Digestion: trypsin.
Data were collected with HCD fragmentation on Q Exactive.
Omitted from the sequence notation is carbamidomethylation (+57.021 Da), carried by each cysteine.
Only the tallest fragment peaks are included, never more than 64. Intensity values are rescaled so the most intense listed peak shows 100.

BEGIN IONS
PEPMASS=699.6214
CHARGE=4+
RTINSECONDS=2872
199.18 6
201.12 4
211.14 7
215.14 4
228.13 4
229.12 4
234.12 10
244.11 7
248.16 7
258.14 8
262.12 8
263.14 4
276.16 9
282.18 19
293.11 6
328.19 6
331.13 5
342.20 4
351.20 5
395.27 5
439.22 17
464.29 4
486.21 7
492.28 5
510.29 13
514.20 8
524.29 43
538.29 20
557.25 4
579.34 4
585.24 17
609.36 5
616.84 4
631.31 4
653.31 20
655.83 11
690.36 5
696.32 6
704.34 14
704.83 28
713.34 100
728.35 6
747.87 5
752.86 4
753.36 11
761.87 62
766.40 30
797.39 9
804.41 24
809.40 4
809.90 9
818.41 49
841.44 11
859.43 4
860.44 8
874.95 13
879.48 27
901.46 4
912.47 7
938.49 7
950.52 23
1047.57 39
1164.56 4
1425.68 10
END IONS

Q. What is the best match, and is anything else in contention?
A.
1. NFDHALVLREDDPLLPAILDVYEK (confidence 99%)

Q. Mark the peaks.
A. 201.12 int(LD-CO), 211.14 int(PL), 229.12 int(LD), 234.12 a2+, 244.11 b2-H2O+, 258.14 y2-H2O+, 262.12 b2+, 263.14 int(VY), 276.16 y2+, 282.18 int(LPA), 293.11 int(YE), 328.19 int(LDV), 342.20 int(ILD), 395.27 int(LLPA), 439.22 y3+, 486.21 a4+, 510.29 int(PAILD), 514.20 b4+, 524.29 y9++, 538.29 y4+, 557.25 a5+, 585.24 b5+, 609.36 int(PAILDV), 653.31 y5+, 655.83 b11++, 704.34 b12-H2O++, 704.83 b12-NH3++, 713.34 b12++, 752.86 b13-H2O++, 753.36 b13-NH3++, 761.87 b13++, 766.40 y6+, 797.39 b7+, 809.40 b14-H2O++, 809.90 b14-NH3++, 818.41 b14++, 874.95 b15++, 879.48 y7+, 950.52 y8+, 1047.57 y9+, 1425.68 b12+

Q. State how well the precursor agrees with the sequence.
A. The m/z should be 699.6208 in theory, so the error is +0.8 ppm.

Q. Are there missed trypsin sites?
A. 1, located after R9.